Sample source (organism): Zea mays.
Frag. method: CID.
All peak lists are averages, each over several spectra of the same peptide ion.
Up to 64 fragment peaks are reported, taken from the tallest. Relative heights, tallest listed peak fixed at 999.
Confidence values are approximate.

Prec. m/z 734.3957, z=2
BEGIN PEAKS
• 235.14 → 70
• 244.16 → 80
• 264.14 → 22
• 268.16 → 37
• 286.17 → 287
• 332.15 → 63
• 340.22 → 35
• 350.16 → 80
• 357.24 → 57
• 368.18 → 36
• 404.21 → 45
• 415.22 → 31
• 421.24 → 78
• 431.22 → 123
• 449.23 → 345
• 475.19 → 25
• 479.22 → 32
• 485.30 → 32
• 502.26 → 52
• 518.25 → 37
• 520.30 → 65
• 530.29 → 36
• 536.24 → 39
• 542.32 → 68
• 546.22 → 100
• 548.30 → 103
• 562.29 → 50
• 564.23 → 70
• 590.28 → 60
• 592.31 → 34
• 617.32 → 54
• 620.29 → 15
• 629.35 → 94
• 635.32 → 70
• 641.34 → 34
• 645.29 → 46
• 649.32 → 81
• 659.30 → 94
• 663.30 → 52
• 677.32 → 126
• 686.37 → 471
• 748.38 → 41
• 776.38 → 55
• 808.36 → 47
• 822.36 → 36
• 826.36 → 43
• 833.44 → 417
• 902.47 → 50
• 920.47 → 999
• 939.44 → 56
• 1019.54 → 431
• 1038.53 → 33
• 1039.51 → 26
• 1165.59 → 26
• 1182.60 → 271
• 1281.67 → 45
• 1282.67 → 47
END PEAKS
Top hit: SVVYVSFGSGGALPK (prob. 99%)
Modified residues: none | Monoisotopic mass: 1466.7769 Da | Explained intensity: 76% | Backbone bonds with an ion: 11 of 14 | Stretches of unproven order: S1-V2, G11-A12, P14-K15
Peak annotations:
BEGIN PEAKS
• 235.14 → 70 ?
• 244.16 → 80 y2
• 264.14 → 22 ?
• 268.16 → 37 b3-H2O
• 286.17 → 287 b3
• 332.15 → 63 internal YVS-H2O
• 340.22 → 35 y3-NH3
• 350.16 → 80 internal YVS
• 357.24 → 57 y3
• 368.18 → 36 ?
• 404.21 → 45 ?
• 415.22 → 31 ?
• 421.24 → 78 a4
• 431.22 → 123 b4-H2O
• 449.23 → 345 b4
• 475.19 → 25 ?
• 479.22 → 32 ?
• 485.30 → 32 y5
• 502.26 → 52 ?
• 518.25 → 37 ?
• 520.30 → 65 a5
• 530.29 → 36 b5-H2O
• 536.24 → 39 ?
• 542.32 → 68 y6
• 546.22 → 100 ?
• 548.30 → 103 b5
• 562.29 → 50 ?
• 564.23 → 70 ?
• 590.28 → 60 ?
• 592.31 → 34 ?
• 617.32 → 54 b6-H2O
• 620.29 → 15 ?
• 629.35 → 94 y7
• 635.32 → 70 b6
• 641.34 → 34 y13++
• 645.29 → 46 ?
• 649.32 → 81 ?
• 659.30 → 94 ?
• 663.30 → 52 ?
• 677.32 → 126 ?
• 686.37 → 471 y8
• 748.38 → 41 ?
• 776.38 → 55 ?
• 808.36 → 47 ?
• 822.36 → 36 ?
• 826.36 → 43 ?
• 833.44 → 417 y9
• 902.47 → 50 y10-H2O
• 920.47 → 999 y10
• 939.44 → 56 ?
• 1019.54 → 431 y11
• 1038.53 → 33 ?
• 1039.51 → 26 ?
• 1165.59 → 26 y12-NH3
• 1182.60 → 271 y12
• 1281.67 → 45 y13
• 1282.67 → 47 y13 13C
END PEAKS